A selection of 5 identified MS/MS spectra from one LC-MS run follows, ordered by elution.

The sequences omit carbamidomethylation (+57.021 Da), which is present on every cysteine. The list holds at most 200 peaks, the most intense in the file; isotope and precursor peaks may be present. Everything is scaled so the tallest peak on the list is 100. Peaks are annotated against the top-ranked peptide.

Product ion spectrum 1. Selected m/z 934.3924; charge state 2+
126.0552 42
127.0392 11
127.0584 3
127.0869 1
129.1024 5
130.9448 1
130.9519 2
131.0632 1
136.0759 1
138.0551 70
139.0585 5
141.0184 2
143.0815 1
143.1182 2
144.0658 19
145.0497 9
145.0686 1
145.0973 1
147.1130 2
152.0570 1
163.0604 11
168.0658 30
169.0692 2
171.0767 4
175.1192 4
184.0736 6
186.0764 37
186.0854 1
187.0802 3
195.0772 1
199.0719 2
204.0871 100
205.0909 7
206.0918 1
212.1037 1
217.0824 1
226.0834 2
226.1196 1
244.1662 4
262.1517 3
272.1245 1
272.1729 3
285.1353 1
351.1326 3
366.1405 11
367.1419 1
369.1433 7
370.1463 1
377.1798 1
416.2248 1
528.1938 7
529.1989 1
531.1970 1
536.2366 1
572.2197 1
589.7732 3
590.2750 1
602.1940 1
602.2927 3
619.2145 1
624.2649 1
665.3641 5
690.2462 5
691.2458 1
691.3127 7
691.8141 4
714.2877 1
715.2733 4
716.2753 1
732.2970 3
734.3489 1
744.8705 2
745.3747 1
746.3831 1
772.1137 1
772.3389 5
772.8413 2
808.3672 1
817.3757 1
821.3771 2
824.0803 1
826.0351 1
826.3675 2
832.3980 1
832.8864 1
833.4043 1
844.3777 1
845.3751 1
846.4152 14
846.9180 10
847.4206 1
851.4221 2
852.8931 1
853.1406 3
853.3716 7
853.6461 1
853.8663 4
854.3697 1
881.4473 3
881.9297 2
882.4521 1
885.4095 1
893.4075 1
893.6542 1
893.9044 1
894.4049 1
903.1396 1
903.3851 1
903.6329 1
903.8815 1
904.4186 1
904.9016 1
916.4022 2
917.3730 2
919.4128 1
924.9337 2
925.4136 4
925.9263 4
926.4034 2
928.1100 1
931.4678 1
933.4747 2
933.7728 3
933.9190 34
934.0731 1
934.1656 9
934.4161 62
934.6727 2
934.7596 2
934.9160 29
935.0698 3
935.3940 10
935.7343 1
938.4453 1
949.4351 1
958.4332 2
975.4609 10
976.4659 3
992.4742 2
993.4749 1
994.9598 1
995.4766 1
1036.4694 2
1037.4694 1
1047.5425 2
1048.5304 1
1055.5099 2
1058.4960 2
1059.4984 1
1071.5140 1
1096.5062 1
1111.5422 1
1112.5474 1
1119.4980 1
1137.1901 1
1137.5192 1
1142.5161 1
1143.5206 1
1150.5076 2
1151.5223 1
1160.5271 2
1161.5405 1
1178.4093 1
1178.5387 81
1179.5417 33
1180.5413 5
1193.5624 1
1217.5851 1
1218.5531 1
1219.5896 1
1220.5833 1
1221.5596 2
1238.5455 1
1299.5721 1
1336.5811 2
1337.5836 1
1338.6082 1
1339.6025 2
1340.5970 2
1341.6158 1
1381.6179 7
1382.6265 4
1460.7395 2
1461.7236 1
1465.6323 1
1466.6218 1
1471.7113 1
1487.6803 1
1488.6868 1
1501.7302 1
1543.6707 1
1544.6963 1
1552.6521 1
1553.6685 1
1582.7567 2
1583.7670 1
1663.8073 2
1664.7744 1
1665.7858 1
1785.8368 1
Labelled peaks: 129.1024 y1-H2O, 138.0551 oxonium HexNAc fragment, 139.0585 oxonium HexNAc fragment iso1, 144.0658 oxonium HexNAc fragment, 145.0686 oxonium HexNAc fragment iso1, 147.1130 y1, 168.0658 oxonium HexNAc-2H2O, 169.0692 oxonium HexNAc-2H2O iso1, 186.0764 oxonium HexNAc-H2O, 187.0802 oxonium HexNAc-H2O iso1, 204.0871 oxonium HexNAc, 205.0909 oxonium HexNAc iso1, 206.0918 oxonium HexNAc iso2, 244.1662 y2, 366.1405 oxonium HexHexNAc, 367.1419 oxonium HexHexNAc iso1, 528.1938 oxonium Hex2HexNAc, 529.1989 oxonium Hex2HexNAc iso1, 589.7732 Y1 2+, 590.2750 Y1 2+ iso1, 602.1940 b6-NH3, 619.2145 b6, 691.3127 Y2 2+, 691.8141 Y2 2+ iso1, 715.2733 b7-NH3, 716.2753 b7-NH3 iso1, 732.2970 b7, 772.3389 Y3 2+, 772.8413 Y3 2+ iso1, 853.3716 Y4 2+, 853.8663 Y4 2+ iso1, 854.3697 Y4 2+ iso2, 904.4186 y8, 975.4609 Y0, 976.4659 Y0 iso1, 1178.5387 Y1, 1179.5417 Y1 iso1, 1180.5413 Y1 iso2, 1381.6179 Y2, 1382.6265 Y2 iso1, 1543.6707 Y3
Plausible peptides: {"ADN[Glycan:HexNAc2Hex3]GTCIPK": "fairly high"}
Precursor mass error: +2.1 ppm
Taxon: Bombyx mori

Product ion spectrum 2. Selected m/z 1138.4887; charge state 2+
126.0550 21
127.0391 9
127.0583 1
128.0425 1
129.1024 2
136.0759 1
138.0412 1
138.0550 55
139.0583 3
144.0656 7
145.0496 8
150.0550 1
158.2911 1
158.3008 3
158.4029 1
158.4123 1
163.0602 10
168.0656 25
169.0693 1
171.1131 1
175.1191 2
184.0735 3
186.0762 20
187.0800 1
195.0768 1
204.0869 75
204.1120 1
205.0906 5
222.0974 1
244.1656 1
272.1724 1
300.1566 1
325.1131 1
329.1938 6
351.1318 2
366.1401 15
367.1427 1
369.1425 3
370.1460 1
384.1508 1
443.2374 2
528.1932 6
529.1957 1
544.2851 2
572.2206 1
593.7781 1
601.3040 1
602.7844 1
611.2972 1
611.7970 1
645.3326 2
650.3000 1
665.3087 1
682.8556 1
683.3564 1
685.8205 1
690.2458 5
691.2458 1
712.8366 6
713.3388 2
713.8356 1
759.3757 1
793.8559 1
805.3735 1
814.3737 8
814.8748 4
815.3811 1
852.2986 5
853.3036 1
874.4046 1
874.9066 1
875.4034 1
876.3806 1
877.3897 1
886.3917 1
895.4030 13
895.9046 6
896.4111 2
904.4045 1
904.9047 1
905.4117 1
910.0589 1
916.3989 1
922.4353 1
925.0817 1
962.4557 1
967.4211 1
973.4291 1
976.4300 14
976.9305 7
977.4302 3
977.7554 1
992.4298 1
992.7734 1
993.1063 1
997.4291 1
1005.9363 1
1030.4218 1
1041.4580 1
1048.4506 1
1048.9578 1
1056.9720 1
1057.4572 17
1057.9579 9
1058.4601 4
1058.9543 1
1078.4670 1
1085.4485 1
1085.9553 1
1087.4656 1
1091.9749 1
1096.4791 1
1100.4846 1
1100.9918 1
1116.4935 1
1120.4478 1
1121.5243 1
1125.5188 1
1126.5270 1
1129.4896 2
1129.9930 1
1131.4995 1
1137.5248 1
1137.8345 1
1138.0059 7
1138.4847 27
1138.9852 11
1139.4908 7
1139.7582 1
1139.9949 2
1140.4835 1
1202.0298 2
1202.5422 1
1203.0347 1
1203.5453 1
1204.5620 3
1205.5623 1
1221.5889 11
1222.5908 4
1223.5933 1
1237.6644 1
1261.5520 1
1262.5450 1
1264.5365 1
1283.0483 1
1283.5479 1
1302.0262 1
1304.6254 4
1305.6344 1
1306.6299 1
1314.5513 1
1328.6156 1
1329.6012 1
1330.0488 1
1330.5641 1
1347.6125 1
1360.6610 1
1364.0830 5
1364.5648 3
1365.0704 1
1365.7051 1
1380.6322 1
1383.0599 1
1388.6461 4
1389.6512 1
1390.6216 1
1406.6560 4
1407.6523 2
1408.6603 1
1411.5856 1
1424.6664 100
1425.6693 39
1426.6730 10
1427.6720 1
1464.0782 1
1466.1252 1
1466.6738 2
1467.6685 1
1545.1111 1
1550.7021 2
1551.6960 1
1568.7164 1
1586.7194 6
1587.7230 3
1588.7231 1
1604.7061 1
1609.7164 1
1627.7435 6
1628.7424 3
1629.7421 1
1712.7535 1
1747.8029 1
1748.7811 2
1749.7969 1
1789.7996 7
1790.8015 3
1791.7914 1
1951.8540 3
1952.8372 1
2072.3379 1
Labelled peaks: 138.0550 oxonium HexNAc fragment, 139.0583 oxonium HexNAc fragment iso1, 144.0656 oxonium HexNAc fragment, 168.0656 oxonium HexNAc-2H2O, 169.0693 oxonium HexNAc-2H2O iso1, 175.1191 y1, 186.0762 oxonium HexNAc-H2O, 187.0800 oxonium HexNAc-H2O iso1, 204.0869 oxonium HexNAc, 205.0906 oxonium HexNAc iso1, 329.1938 y3, 366.1401 oxonium HexHexNAc, 367.1427 oxonium HexHexNAc iso1, 443.2374 y4, 528.1932 oxonium Hex2HexNAc, 529.1957 oxonium Hex2HexNAc iso1, 544.2851 y5, 611.2972 Y0 2+, 611.7970 Y0 2+ iso1, 645.3326 y6, 712.8366 Y1 2+, 713.3388 Y1 2+ iso1, 713.8356 Y1 2+ iso2, 814.3737 Y2 2+, 814.8748 Y2 2+ iso1, 815.3811 Y2 2+ iso2, 895.4030 Y3 2+, 895.9046 Y3 2+ iso1, 896.4111 Y3 2+ iso2, 976.4300 Y4 2+, 976.9305 Y4 2+ iso1, 977.4302 Y4 2+ iso2, 1057.4572 Y5 2+, 1057.9579 Y5 2+ iso1, 1058.4601 Y5 2+ iso2, 1058.9543 Y5 2+ iso3, 1138.4847 precursor 2+, 1138.9852 precursor 2+ iso1, 1139.4908 precursor 2+ iso2, 1139.9949 precursor 2+ iso3, 1221.5889 Y0, 1222.5908 Y0 iso1, 1223.5933 Y0 iso2, 1424.6664 Y1, 1425.6693 Y1 iso1, 1426.6730 Y1 iso2, 1427.6720 Y1 iso3, 1627.7435 Y2, 1628.7424 Y2 iso1, 1629.7421 Y2 iso2, 1789.7996 Y3, 1790.8015 Y3 iso1, 1791.7914 Y3 iso2, 1951.8540 Y4
Plausible peptides: {"LGEYN[Glycan:HexNAc2Hex4]TTNPGR": "fairly high"}
Precursor mass error: +6.3 ppm

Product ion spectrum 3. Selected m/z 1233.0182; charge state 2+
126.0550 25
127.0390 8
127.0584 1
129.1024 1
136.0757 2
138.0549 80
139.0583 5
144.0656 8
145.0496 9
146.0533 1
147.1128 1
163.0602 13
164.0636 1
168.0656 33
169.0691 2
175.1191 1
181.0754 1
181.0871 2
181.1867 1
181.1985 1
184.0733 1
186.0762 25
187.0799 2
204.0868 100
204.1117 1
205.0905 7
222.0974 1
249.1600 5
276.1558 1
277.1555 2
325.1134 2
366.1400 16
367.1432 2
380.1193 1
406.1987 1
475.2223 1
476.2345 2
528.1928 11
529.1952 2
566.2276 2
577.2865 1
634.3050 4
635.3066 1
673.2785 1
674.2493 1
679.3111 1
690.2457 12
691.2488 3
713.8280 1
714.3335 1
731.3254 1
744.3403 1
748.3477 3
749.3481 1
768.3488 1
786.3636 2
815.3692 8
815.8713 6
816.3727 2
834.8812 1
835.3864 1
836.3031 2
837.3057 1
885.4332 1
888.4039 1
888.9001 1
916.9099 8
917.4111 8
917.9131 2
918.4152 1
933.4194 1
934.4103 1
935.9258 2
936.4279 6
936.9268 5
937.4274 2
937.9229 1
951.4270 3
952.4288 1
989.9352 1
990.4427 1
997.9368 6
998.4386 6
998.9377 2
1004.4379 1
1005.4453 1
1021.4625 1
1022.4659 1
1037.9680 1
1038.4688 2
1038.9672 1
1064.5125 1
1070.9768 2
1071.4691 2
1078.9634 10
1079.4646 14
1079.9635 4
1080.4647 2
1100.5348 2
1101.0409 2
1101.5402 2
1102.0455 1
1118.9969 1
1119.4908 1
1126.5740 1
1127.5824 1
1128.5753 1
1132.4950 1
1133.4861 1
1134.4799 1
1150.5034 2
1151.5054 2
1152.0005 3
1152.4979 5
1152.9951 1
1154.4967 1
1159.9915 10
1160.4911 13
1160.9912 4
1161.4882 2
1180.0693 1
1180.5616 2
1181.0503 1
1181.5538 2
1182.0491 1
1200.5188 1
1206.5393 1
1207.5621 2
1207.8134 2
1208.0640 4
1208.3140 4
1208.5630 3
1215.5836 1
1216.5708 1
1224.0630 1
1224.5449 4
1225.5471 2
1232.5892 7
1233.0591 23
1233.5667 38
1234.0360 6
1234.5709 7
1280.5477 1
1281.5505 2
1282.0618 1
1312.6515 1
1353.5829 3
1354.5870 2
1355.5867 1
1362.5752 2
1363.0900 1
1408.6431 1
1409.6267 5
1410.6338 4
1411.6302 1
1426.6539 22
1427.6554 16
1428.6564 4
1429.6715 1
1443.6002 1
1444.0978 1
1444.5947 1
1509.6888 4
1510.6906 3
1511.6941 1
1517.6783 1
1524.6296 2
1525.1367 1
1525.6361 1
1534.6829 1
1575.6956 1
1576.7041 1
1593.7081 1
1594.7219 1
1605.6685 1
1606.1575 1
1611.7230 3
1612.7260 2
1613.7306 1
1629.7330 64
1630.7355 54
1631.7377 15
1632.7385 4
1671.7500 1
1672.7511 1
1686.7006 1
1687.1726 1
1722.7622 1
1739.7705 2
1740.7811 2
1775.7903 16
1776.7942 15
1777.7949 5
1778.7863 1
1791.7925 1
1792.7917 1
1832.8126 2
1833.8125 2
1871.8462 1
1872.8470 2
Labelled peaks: 129.1024 y1-H2O, 136.0757 imm. Y, 138.0549 oxonium HexNAc fragment, 139.0583 oxonium HexNAc fragment iso1, 144.0656 oxonium HexNAc fragment, 147.1128 y1, 168.0656 oxonium HexNAc-2H2O, 169.0691 oxonium HexNAc-2H2O iso1, 186.0762 oxonium HexNAc-H2O, 187.0799 oxonium HexNAc-H2O iso1, 204.0868 oxonium HexNAc, 205.0905 oxonium HexNAc iso1, 249.1600 a2, 276.1558 y2, 277.1555 b2, 366.1400 oxonium HexHexNAc, 367.1432 oxonium HexHexNAc iso1, 406.1987 b3, 476.2345 y4, 528.1928 oxonium Hex2HexNAc, 529.1952 oxonium Hex2HexNAc iso1, 566.2276 b4, 634.3050 y6, 635.3066 y6 iso1, 679.3111 b5, 731.3254 y7-NH3, 748.3477 y7, 749.3481 y7 iso1, 815.3692 Y1 2+, 815.8713 Y1 2+ iso1, 816.3727 Y1 2+ iso2, 916.9099 Y2 2+, 917.4111 Y2 2+ iso1, 917.9131 Y2 2+ iso2, 918.4152 Y2 2+ iso3, 951.4270 b8, 952.4288 b8 iso1, 989.9352 Y2+Fuc 2+, 990.4427 Y2+Fuc 2+ iso1, 997.9368 Y3 2+, 998.4386 Y3 2+ iso1, 998.9377 Y3 2+ iso2, 1021.4625 y9, 1022.4659 y9 iso1, 1078.9634 Y4 2+, 1079.4646 Y4 2+ iso1, 1079.9635 Y4 2+ iso2, 1080.4647 Y4 2+ iso3, 1133.4861 b10-H2O, 1134.4799 b10-H2O iso1, 1150.5034 y10, 1151.5054 y10 iso1, 1159.9915 Y5 2+, 1160.4911 Y5 2+ iso1, 1160.9912 Y5 2+ iso2, 1161.4882 Y5 2+ iso3, 1280.5477 b11, 1281.5505 b11 iso1, 1426.6539 Y0, 1427.6554 Y0 iso1, 1428.6564 Y0 iso2, 1429.6715 Y0 iso3, 1629.7330 Y1, 1630.7355 Y1 iso1, 1631.7377 Y1 iso2, 1632.7385 Y1 iso3, 1775.7903 Y1+Fuc, 1776.7942 Y1+Fuc iso1, 1777.7949 Y1+Fuc iso2, 1778.7863 Y1+Fuc iso3, 1832.8126 Y2, 1833.8125 Y2 iso1
Plausible peptides: {"YIECIN[Glycan:HexNAc2Hex3Fuc1]GTAEEK": "fairly high"}
Precursor mass error: +0.9 ppm
Taxon: Bombyx mori

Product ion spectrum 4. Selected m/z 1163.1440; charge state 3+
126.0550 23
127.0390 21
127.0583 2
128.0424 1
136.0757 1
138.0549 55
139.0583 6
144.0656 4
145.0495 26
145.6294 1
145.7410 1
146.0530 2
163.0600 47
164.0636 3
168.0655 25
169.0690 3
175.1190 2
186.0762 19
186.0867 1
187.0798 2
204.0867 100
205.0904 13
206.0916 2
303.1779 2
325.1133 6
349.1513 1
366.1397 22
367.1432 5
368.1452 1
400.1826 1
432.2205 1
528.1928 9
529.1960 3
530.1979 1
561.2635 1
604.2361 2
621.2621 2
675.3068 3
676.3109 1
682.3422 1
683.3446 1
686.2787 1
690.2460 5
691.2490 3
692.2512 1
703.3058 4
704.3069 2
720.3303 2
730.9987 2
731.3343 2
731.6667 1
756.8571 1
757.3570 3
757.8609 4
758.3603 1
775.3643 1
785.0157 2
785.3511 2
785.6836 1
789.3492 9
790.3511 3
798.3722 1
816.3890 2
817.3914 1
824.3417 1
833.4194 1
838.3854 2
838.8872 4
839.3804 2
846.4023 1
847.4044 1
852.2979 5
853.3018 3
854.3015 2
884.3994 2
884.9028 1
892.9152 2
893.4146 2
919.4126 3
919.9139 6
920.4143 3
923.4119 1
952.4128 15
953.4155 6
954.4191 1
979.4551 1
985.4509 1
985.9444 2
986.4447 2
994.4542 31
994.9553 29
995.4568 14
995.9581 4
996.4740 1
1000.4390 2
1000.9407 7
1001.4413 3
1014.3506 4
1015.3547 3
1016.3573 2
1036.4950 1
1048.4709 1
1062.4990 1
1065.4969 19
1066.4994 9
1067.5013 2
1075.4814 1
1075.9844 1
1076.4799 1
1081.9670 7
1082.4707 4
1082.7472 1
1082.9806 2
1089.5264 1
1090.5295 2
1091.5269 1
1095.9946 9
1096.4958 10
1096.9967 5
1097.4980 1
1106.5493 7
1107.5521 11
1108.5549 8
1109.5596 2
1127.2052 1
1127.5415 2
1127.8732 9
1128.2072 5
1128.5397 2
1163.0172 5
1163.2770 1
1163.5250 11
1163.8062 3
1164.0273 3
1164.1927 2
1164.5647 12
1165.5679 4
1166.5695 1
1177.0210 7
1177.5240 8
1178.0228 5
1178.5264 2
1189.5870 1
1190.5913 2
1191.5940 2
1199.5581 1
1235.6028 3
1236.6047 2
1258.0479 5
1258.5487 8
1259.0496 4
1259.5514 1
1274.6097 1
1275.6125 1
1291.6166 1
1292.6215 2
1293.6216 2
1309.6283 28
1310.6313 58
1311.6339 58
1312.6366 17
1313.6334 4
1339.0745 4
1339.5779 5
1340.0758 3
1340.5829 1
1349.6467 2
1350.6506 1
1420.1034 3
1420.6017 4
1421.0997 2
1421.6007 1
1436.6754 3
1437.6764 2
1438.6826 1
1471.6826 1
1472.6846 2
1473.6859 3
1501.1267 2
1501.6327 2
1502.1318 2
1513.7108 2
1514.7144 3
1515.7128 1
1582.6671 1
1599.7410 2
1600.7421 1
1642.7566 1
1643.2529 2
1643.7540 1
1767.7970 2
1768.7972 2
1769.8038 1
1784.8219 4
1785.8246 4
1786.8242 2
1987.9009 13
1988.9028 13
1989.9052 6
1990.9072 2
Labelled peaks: 136.0757 imm. Y, 138.0549 oxonium HexNAc fragment, 139.0583 oxonium HexNAc fragment iso1, 144.0656 oxonium HexNAc fragment, 168.0655 oxonium HexNAc-2H2O, 169.0690 oxonium HexNAc-2H2O iso1, 175.1190 y1, 186.0762 oxonium HexNAc-H2O, 186.0867 int. NA, 187.0798 oxonium HexNAc-H2O iso1, 204.0867 oxonium HexNAc, 205.0904 oxonium HexNAc iso1, 206.0916 oxonium HexNAc iso2, 303.1779 y2, 349.1513 b3, 366.1397 oxonium HexHexNAc, 367.1432 oxonium HexHexNAc iso1, 368.1452 oxonium HexHexNAc iso2, 432.2205 y3, 528.1928 oxonium Hex2HexNAc, 529.1960 oxonium Hex2HexNAc iso1, 530.1979 oxonium Hex2HexNAc iso2, 561.2635 y4, 604.2361 b6-NH3, 621.2621 b6, 675.3068 y5, 676.3109 y5 iso1, 703.3058 b7-NH3, 704.3069 b7-NH3 iso1, 720.3303 b7, 730.9987 Y2 3+, 731.3343 Y2 3+ iso1, 731.6667 Y2 3+ iso2, 785.0157 Y3 3+, 785.3511 Y3 3+ iso1, 785.6836 Y3 3+ iso2, 789.3492 y6, 790.3511 y6 iso1, 816.3890 b8-NH3, 817.3914 b8-NH3 iso1, 833.4194 b8, 892.9152 Y0 2+, 893.4146 Y0 2+ iso1, 952.4128 y7, 953.4155 y7 iso1, 954.4191 y7 iso2, 994.4542 Y1 2+, 994.9553 Y1 2+ iso1, 995.4568 Y1 2+ iso2, 995.9581 Y1 2+ iso3, 996.4740 b9, 1065.4969 y8, 1066.4994 y8 iso1, 1067.5013 y8 iso2, 1095.9946 Y2 2+, 1096.4958 Y2 2+ iso1, 1096.9967 Y2 2+ iso2, 1097.4980 Y2 2+ iso3, 1177.0210 Y3 2+, 1177.5240 Y3 2+ iso1, 1178.0228 Y3 2+ iso2, 1178.5264 Y3 2+ iso3, 1235.6028 y10, 1236.6047 y10 iso1, 1258.0479 Y4 2+, 1258.5487 Y4 2+ iso1, 1259.0496 Y4 2+ iso2, 1259.5514 Y4 2+ iso3, 1339.0745 Y5 2+, 1339.5779 Y5 2+ iso1, 1340.0758 Y5 2+ iso2, 1340.5829 Y5 2+ iso3, 1349.6467 y11, 1350.6506 y11 iso1, 1436.6754 y12, 1437.6764 y12 iso1, 1438.6826 y12 iso2, 1599.7410 y13, 1600.7421 y13 iso1, 1784.8219 Y0, 1785.8246 Y0 iso1, 1786.8242 Y0 iso2, 1987.9009 Y1, 1988.9028 Y1 iso1, 1989.9052 Y1 iso2, 1990.9072 Y1 iso3
Plausible peptides: {"AN[Glycan:HexNAc2Hex8]YSNAVLYNNEEQR": "fairly high"}
Precursor mass error: +4.7 ppm

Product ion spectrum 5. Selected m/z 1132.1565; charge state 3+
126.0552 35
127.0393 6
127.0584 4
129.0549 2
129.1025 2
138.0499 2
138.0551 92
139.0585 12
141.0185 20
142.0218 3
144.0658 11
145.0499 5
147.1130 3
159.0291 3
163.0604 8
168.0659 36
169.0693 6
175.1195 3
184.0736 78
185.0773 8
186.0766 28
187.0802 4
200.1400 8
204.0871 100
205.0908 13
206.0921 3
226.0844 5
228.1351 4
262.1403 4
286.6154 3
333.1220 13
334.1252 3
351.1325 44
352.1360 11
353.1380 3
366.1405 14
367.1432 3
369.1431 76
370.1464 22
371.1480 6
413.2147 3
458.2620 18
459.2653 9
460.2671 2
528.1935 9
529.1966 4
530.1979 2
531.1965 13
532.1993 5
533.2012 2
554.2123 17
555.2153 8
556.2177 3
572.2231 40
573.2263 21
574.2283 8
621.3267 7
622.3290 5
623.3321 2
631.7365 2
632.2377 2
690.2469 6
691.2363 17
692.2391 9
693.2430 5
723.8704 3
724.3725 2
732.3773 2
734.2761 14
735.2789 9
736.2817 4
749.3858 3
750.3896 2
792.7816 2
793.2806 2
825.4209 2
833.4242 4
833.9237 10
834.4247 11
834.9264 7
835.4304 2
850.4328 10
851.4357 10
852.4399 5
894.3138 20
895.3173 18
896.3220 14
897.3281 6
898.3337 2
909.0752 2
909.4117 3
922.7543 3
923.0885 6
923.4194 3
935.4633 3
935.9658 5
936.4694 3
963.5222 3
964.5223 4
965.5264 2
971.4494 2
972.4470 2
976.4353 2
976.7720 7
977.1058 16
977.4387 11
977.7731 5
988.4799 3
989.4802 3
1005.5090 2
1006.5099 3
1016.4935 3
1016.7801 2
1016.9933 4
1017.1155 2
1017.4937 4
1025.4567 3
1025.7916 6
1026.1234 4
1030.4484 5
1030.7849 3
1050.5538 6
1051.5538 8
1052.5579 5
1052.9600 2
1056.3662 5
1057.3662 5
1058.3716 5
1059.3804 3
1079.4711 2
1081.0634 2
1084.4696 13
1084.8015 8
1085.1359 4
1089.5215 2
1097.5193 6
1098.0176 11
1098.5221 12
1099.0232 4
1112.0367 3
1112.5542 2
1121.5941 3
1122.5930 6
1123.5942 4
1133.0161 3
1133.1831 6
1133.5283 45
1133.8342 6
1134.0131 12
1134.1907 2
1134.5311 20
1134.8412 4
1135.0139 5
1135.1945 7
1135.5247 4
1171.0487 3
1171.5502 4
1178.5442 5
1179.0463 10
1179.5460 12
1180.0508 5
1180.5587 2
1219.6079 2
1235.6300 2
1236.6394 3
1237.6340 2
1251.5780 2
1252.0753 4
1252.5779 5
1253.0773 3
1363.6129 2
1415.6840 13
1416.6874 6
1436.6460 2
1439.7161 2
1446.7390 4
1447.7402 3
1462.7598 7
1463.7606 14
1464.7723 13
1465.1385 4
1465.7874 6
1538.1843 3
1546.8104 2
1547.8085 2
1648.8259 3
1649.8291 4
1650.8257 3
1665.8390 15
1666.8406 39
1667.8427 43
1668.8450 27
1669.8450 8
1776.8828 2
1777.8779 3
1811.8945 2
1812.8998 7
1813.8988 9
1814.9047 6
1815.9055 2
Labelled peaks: 129.1025 y1-H2O, 138.0551 oxonium HexNAc fragment, 139.0585 oxonium HexNAc fragment iso1, 144.0658 oxonium HexNAc fragment, 147.1130 y1, 168.0659 oxonium HexNAc-2H2O, 169.0693 oxonium HexNAc-2H2O iso1, 186.0766 oxonium HexNAc-H2O, 187.0802 oxonium HexNAc-H2O iso1, 200.1400 a2, 204.0871 oxonium HexNAc, 205.0908 oxonium HexNAc iso1, 206.0921 oxonium HexNAc iso2, 228.1351 b2, 262.1403 y2, 366.1405 oxonium HexHexNAc, 367.1432 oxonium HexHexNAc iso1, 413.2147 b4, 458.2620 y4, 459.2653 y4 iso1, 460.2671 y4 iso2, 528.1935 oxonium Hex2HexNAc, 529.1966 oxonium Hex2HexNAc iso1, 530.1979 oxonium Hex2HexNAc iso2, 621.3267 y5, 622.3290 y5 iso1, 623.3321 y5 iso2, 749.3858 y6, 750.3896 y6 iso1, 833.4242 Y1 2+, 833.9237 Y1 2+ iso1, 834.4247 Y1 2+ iso2, 834.9264 Y1 2+ iso3, 850.4328 y7, 851.4357 y7 iso1, 852.4399 y7 iso2, 963.5222 y8, 964.5223 y8 iso1, 965.5264 y8 iso2, 988.4799 b9-NH3, 989.4802 b9-NH3 iso1, 1005.5090 b9, 1006.5099 b9 iso1, 1050.5538 y9, 1051.5538 y9 iso1, 1052.5579 y9 iso2, 1121.5941 y10, 1122.5930 y10 iso1, 1123.5942 y10 iso2, 1462.7598 Y0, 1463.7606 Y0 iso1, 1464.7723 Y0 iso2, 1465.7874 Y0 iso3, 1665.8390 Y1, 1666.8406 Y1 iso1, 1667.8427 Y1 iso2, 1668.8450 Y1 iso3, 1811.8945 Y1+Fuc, 1812.8998 Y1+Fuc iso1, 1813.8988 Y1+Fuc iso2, 1814.9047 Y1+Fuc iso3
Plausible peptides: {"NLN[Glycan:HexNAc4Hex6Fuc1]ASITQYPVDK selected as M+1": "fairly high"}
Taxon: Bombyx mori

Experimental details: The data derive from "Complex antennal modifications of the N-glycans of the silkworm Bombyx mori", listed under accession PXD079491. Origin (species): Bombyx mori. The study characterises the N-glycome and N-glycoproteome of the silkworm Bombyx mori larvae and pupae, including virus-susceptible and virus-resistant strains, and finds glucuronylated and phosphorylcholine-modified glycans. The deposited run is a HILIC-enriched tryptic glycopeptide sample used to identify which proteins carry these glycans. Recorded for this sample: extract: HILIC glycopeptide enrichment, trypsin in-solution digest. Protein digestion was performed with trypsin. Recorded with HCD fragmentation (instrument: Q Exactive HF).